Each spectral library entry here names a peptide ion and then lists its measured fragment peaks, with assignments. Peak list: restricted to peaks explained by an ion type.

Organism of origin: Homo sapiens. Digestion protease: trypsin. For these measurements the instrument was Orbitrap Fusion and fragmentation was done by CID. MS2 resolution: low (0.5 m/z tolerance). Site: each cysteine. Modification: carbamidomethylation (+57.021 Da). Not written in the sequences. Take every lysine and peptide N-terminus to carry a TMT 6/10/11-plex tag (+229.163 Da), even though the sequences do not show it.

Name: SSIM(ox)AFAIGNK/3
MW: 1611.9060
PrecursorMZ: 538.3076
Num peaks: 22
441.79 139 b6^2+
473.33 48 y2-NH3
477.34 999 b7^2+
490.22 194 y2
491.27 17 y2 isotope
529.28 62 y3-H2O
530.30 128 y3-NH3
531.35 20 y3-NH3 isotope
532.36 192 precursor-H2O^3+
533.67 82 b8^2+
547.30 487 y3
548.18 73 y3 isotope
562.34 497 b9^2+
619.36 25 b10^2+
643.40 30 y4-NH3
660.45 116 y4
661.48 21 y4 isotope
731.47 25 y5
735.37 29 b5
882.57 42 b6
953.52 221 b7
954.44 82 b7 isotope
Probability: 0.99